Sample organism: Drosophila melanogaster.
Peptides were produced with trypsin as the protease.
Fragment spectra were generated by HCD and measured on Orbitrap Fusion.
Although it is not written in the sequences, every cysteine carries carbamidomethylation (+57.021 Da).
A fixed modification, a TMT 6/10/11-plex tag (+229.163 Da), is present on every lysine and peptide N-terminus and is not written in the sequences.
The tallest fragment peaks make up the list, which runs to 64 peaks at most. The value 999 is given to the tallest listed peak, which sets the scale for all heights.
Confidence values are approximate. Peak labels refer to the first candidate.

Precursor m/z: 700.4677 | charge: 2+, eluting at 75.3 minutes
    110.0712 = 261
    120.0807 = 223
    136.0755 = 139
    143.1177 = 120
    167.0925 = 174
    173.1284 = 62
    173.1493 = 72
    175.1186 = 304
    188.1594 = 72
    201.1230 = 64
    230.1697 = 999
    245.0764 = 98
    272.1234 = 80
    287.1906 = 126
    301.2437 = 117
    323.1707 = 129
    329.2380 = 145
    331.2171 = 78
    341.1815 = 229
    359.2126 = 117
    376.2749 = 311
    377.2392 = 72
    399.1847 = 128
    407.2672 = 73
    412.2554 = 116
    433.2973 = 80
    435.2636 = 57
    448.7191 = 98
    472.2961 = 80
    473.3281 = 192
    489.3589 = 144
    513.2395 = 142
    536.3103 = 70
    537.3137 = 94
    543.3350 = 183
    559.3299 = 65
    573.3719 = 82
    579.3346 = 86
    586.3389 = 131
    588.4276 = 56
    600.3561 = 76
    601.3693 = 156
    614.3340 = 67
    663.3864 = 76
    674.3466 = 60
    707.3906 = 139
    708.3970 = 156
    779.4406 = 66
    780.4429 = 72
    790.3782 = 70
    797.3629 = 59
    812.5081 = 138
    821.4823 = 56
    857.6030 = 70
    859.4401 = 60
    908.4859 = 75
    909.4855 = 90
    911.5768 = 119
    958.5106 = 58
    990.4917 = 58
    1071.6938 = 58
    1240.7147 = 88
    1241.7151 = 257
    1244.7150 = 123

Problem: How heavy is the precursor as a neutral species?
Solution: Mass (neutral) 1398.921 Da, computed as (m/z − 1.00728) × 2.

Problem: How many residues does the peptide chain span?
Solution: It has 9 residues.

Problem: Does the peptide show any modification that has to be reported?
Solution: Yes. On the peptide: deamidation on N3.

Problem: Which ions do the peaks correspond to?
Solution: y1+ = 376.27 | y2+ = 489.36 | y3+ = 588.43 | y6+ = 857.60 | y8+ = 1071.69 | b1+ = 329.24 | b3+ = 543.34 | b4+ = 600.36 | b6+ = 812.51 | b7+ = 911.58 | a1+ = 301.24 | intact tag = 230.17

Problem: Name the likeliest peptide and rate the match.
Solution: VVN(deam)GVLVIK, probability 98%

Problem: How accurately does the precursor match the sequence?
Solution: The m/z calculates to 700.4681, so the error is -0.5 ppm.

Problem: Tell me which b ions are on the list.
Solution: b1, b3, b4, b6 and b7.